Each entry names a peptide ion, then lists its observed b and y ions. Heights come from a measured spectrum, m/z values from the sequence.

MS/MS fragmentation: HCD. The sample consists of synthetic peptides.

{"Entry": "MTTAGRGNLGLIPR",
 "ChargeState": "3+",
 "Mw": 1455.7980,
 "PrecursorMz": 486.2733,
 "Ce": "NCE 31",
 "peak_list": [[175.119,20,"y1"],[233.095,80,"b2"],[272.172,70,"y2"],[385.256,40,"y3"],[498.340,30,"y4"],[526.820,140,"y10++"],[555.361,90,"y5"],[562.338,270,"y11++"],[612.862,999,"y12++"],[663.386,589,"y13++"],[839.510,20,"y8"]]}

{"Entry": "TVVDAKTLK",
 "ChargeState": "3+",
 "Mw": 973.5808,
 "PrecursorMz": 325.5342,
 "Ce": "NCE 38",
 "peak_list": [[147.113,999,"y1"],[201.123,250,"b2"],[260.197,410,"y2"],[280.692,80,"y5++"],[361.245,849,"y3"],[489.340,270,"y4"],[560.377,300,"y5"],[675.404,470,"y6"],[774.472,60,"y7"]]}

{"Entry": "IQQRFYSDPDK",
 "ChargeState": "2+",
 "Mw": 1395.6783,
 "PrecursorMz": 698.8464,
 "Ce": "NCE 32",
 "peak_list": [[147.113,170,"y1"],[242.150,30,"b2"],[262.140,130,"y2"],[359.193,769,"y3"],[474.219,20,"y4"],[526.310,30,"b4"],[561.251,30,"y5"],[642.304,40,"y10++"],[673.378,20,"b5"],[836.441,40,"b6"],[871.383,20,"y7"],[923.473,40,"b7"],[1038.500,999,"b8"],[1155.543,30,"y9"],[1250.580,100,"b10"]]}

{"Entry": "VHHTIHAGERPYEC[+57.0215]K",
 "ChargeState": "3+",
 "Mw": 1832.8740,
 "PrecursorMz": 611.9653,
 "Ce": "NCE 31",
 "peak_list": [[147.113,40,"y1"],[237.135,669,"b2"],[307.143,180,"y2"],[374.194,80,"b3"],[623.785,190,"y10++"],[680.327,70,"y11++"],[730.851,290,"y12++"],[764.376,70,"b13++"],[799.381,999,"y13++"],[1038.467,90,"y8"],[1109.504,100,"y9"],[1246.563,30,"y10"]]}

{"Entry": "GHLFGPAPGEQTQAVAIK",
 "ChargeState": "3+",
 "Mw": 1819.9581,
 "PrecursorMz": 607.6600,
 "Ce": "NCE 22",
 "peak_list": [[147.113,90,"y1"],[195.088,20,"b2"],[260.197,60,"y2"],[305.161,40,"b6++"],[308.172,50,"b3"],[315.203,10,"y6++"],[331.234,130,"y3"],[340.679,60,"b7++"],[365.727,30,"y7++"],[389.206,40,"b8++"],[417.716,30,"b9++"],[429.756,30,"y8++"],[430.302,40,"y4"],[455.240,40,"b4"],[482.238,90,"b10++"],[501.340,70,"y5"],[512.262,40,"b5"],[546.267,80,"b11++"],[571.314,999,"y11++"],[596.791,70,"b12++"],[609.314,10,"b6"],[629.398,90,"y6"],[660.820,20,"b13++"],[680.352,639,"b7"],[683.870,10,"y14++"],[696.339,70,"b14++"],[730.446,160,"y7"],[745.873,80,"b15++"],[757.404,10,"y15++"],[781.392,70,"b16++"],[834.426,40,"b9"],[837.934,50,"b17++"],[858.504,100,"y8"],[963.468,40,"b10"],[987.547,30,"y9"],[1044.568,50,"y10"],[1091.527,10,"b11"],[1141.621,40,"y11"]]}

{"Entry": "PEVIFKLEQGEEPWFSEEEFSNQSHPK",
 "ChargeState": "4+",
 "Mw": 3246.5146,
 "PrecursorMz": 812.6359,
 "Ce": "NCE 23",
 "peak_list": [[227.103,999,"b2"],[244.166,666,"y2"],[326.171,500,"b3"],[616.944,166,"y15+++"],[700.359,500,"b12++"],[709.813,166,"y12++"],[710.358,333,"y6"],[748.885,333,"b13++"],[783.347,333,"y13++"],[797.390,666,"y7"],[841.925,333,"b14++"],[915.459,166,"b15++"],[924.913,666,"y15++"],[937.096,166,"y23+++"],[944.458,500,"y8"],[974.791,333,"y24+++"],[1007.814,666,"y25+++"],[1050.828,333,"y26+++"],[1073.501,333,"y9"],[1082.466,166,"y18++"],[1202.544,166,"y10"],[1399.710,166,"b12"]]}

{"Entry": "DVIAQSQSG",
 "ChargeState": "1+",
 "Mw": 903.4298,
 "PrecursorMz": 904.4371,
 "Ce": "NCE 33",
 "peak_list": [[163.071,20,"y2"],[215.103,669,"b2"],[291.130,80,"y3"],[328.187,999,"b3"],[378.162,90,"y4"],[399.224,470,"b4"],[506.221,70,"y5"],[527.282,80,"b5"],[577.258,50,"y6"],[614.314,120,"b6"],[690.342,20,"y7"],[742.373,20,"b7"]]}

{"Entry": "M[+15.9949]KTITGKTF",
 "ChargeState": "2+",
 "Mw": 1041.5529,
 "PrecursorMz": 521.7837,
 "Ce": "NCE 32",
 "peak_list": [[166.086,719,"y1"],[267.134,999,"y2"],[276.138,839,"b2"],[377.185,420,"b3"],[388.720,100,"b7++"],[395.229,170,"y3"],[439.244,629,"b8++"],[448.266,250,"y8++"],[452.250,250,"y4"],[490.269,290,"b4"],[553.298,519,"y5"],[591.317,120,"b5"],[648.339,160,"b6"],[666.382,350,"y6"],[767.430,719,"y7"],[776.433,460,"b7"],[895.525,80,"y8"]]}

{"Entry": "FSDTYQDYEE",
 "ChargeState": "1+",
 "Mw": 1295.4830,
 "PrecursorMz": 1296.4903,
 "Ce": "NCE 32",
 "peak_list": [[235.108,584,"b2"],[277.103,154,"y2"],[350.135,599,"b3"],[440.166,154,"y3"],[451.182,999,"b4"],[555.193,77,"y4"],[614.246,446,"b5"],[683.252,184,"y5"],[742.304,215,"b6"],[857.331,261,"b7"]]}